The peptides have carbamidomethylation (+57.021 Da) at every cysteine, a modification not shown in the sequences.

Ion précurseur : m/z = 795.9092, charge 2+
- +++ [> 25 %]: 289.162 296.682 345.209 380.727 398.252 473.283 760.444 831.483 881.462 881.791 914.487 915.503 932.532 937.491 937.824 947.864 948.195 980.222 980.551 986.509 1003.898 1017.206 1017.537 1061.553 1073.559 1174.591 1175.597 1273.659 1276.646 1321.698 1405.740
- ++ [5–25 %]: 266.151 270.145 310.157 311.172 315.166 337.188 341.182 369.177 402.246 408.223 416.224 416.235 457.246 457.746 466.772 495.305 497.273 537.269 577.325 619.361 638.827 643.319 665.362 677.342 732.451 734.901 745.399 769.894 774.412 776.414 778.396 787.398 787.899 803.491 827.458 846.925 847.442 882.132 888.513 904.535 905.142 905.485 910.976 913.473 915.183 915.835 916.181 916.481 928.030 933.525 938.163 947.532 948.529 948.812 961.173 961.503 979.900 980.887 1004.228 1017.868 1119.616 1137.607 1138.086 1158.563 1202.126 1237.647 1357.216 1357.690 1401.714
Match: SNLTNFSK[Biotin]ALNR (very likely)
Chemical formula: C68H111N21O21S
Calculated mass: 1589.7984 Da
Precursor error: +3.4 ppm
Backbone bonds with an ion: 8 of 11
Protein: Elongation factor G 1 (fusA1, Q1D9P5)
Position in protein: 418-429
Organism: Myxococcus xanthus
Neutral mass: 1589.804 Da
Residues the ladder does not order: S1-L3, N11-R12
Assignments:
289.16  y(2)
315.17  b(3)
402.25  y(3)
457.75  y(6)++
473.28  y(4)
638.83  y(9)++
643.32  b(10)-NH3++
787.40  parent-NH3++
787.90  parent-NH3++ isotope
827.46  y(5)
914.49  y(6)
1061.55  y(7)
1158.56  y(8)-NH3
1175.60  y(8)
1276.65  y(9)

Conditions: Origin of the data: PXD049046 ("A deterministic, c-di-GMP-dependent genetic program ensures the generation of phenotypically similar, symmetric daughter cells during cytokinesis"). Source organism: Myxococcus xanthus. Digested with trypsin. Fragmentation by HCD; spectra measured on Orbitrap Exploris 480.